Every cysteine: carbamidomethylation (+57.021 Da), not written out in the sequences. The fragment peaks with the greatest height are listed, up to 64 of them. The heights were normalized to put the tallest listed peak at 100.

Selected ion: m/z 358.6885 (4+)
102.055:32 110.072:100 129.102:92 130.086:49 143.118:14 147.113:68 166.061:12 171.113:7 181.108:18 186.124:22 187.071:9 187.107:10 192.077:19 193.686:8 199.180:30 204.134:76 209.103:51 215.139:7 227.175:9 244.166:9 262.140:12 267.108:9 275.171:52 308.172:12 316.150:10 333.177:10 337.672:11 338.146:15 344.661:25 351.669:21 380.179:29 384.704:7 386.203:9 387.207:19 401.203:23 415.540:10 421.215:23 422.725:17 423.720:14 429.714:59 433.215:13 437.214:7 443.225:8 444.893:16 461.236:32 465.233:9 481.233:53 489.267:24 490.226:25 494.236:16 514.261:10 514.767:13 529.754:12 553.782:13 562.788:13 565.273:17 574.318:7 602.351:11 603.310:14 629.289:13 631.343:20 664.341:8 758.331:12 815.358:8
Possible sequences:
* VAHEINHGIGQ(deam)AGK [99%]
PTMs: deamidation on Q11
Monoisotopic mass: 1430.7266 Da
Precursor mass error: -1.2 ppm
Share of listed intensity explained: 65%
Protein: Suprabasin (SBSN, Q6UWP8)
Residues the ladder does not order: I5-N6
Fragment annotation: 110.072 is imm H, 129.102 is y1-H2O, 204.134 is y2, 147.113 is y1, 429.714 is b8 2+, 275.171 is y3, 209.103 is int AH, 130.086 is y1-NH3, 102.055 is imm E, 461.236 is y5, 421.215 is y12 3+, 401.203 is b7 2+, 186.124 is y2-H2O, 631.343 is y7, 181.108 is int AH-CO, 494.236 is int HEIN, 444.893 is y13 3+, 338.146 is int AHE, 143.118 is a2, 514.767 is b10 2+, 562.788 is y11 2+, 553.782 is y11-H2O 2+, 433.215 is y9-NH3 2+, 308.172 is b3, 187.107 is y2-NH3, 187.071 is int GQ(deam), 386.203 is y4-H2O, 267.108 is int HE, 664.341 is b6, 574.318 is y6, 437.214 is b4, 171.113 is b2, 384.704 is y8 2+

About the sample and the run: organism=Homo sapiens. Experimental condition: material: saliva; clinical group: healthy; fraction: 5. Peptides were produced with trypsin as the protease. Precursors were fragmented using HCD.